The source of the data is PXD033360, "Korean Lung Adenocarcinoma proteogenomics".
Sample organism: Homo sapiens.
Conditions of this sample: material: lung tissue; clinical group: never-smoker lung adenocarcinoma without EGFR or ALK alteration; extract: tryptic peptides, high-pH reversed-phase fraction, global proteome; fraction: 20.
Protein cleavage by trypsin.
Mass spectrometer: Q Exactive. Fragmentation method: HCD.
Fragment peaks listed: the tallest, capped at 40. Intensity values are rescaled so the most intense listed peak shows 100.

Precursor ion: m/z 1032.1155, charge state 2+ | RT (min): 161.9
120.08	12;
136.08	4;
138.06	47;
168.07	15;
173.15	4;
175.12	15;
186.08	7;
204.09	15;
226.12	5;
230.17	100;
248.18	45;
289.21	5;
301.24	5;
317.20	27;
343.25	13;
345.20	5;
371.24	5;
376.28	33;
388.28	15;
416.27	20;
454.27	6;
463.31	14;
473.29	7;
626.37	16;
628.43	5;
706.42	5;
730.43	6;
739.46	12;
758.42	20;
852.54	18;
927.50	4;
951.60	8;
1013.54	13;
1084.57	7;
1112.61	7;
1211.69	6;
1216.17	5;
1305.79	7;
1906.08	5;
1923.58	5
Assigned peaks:
y1 +K(tmt)	376.28
y2 +S	463.31
y3 +Y	626.37
y4 +L	739.46
y5 +L	852.54
y6 +V	951.60
y10	1305.79
b1 +(tmt)-S	317.20
b2 +V	416.27
b3 +G	473.29
b6 +PTS	758.42
b9 +PSA	1013.54
b10 +V	1112.61
b11 +V	1211.69
a1	289.21
a2	388.28
a6	730.43
PSAVV internal	454.27
Y immonium	136.08
whole tag	230.17
Best match: (tmt)-SVGPTSPSAVVLLYSK(tmt) [very high]
Monoisotopic mass: 2062.2080 Da | Error: +4.1 ppm | Explained intensity: 60% | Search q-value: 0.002 | Protein: Dihydroxyacetone phosphate acyltransferase (GNPAT, O15228) | Position in protein: 12-27